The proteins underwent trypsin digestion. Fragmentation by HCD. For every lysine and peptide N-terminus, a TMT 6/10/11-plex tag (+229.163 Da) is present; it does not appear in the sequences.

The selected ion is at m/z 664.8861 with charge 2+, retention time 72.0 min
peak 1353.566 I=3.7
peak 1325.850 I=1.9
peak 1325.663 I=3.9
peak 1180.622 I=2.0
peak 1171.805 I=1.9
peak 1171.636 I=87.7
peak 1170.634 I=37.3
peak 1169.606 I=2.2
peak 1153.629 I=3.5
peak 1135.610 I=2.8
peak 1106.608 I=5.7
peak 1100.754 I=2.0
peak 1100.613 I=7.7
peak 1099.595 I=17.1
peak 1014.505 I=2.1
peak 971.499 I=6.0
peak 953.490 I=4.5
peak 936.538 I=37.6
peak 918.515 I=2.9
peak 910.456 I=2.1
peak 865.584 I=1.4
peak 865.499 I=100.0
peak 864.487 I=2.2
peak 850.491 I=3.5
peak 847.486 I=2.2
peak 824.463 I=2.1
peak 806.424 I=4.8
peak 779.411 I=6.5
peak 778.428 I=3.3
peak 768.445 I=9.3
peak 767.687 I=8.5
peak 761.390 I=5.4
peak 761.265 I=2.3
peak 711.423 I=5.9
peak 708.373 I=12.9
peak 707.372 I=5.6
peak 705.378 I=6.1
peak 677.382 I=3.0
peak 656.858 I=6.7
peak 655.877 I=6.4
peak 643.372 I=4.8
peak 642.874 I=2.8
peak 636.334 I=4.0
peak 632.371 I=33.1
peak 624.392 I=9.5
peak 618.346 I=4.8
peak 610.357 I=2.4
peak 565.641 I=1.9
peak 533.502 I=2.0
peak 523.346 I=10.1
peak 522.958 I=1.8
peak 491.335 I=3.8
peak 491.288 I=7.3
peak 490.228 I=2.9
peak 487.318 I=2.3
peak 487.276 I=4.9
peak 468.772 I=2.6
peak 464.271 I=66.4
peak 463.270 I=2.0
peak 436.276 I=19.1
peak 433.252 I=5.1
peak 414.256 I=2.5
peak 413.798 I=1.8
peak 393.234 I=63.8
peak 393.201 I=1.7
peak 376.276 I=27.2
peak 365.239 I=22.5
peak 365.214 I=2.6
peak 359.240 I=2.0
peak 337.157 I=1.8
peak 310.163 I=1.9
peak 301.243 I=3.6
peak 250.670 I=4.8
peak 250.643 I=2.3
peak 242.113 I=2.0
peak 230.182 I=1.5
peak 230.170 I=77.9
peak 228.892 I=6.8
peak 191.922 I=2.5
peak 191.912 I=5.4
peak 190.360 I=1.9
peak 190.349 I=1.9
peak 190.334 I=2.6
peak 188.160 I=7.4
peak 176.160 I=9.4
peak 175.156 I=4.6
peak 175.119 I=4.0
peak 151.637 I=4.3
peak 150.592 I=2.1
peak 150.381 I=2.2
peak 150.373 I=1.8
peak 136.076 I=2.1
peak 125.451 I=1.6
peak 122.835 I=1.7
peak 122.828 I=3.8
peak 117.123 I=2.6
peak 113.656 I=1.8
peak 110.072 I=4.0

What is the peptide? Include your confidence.
YAPGSTFK
Reliability: almost certain, 99%

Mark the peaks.
* 865.50 = y6
* 230.17 = cleaved tag
* 464.27 = b2
* 393.23 = b1
* 936.54 = y7
* 376.28 = y1
* 365.24 = a1
* 436.28 = a2
* 523.35 = y2
* 624.39 = y3
* 768.45 = y5
* 655.88 = parent-18(2+)
* 705.38 = b5
* 711.42 = y4
* 433.25 = y6(2+)
* 806.42 = b6
* 618.35 = b4
* 953.49 = b7
* 778.43 = a6
* 677.38 = a5
* 490.23 = int. PGSTF
* 468.77 = y7(2+)
* 847.49 = y6-18
* 136.08 = imm(Y)
* 242.11 = int. PGS

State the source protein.
Cell division protein FtsI (BWR10_01845, A0AAX0K4C8), residues 409 to 416 (shared; other genes: 3).

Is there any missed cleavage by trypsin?
No site was missed.

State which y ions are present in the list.
y1, y2, y3, y4, y5, y6 and y7.